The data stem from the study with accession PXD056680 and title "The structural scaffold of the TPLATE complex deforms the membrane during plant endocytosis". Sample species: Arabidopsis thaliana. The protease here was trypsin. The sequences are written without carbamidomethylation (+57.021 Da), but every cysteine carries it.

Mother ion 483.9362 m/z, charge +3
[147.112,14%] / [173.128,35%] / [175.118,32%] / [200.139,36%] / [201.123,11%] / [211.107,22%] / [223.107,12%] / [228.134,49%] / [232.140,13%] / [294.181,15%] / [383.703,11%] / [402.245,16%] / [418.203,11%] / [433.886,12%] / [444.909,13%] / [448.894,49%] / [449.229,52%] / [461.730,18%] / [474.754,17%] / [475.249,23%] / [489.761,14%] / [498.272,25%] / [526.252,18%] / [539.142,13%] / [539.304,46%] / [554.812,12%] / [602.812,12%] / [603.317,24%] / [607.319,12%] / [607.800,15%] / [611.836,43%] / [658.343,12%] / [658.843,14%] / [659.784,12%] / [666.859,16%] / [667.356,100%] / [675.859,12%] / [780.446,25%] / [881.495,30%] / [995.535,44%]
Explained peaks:
175.118 → y1
402.245 → y3
539.304 → y4
667.356 → y5
780.446 → y6
881.495 → y7
995.535 → y8
498.272 → y8(2+)
554.812 → y9(2+)
611.836 → y10(2+)
675.859 → y11(2+)
228.134 → b2
489.761 → y8-17(2+)
603.317 → y10-17(2+)
666.859 → y11-18(2+)
211.107 → b2-17
200.139 → a2
Candidates:
1. VQNLNTLQHNLR	0.99
Precursor mass error: +1.4 ppm
Cleavages seen: 10 of 11
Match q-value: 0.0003
Residues whose order the peaks leave open: N10-L11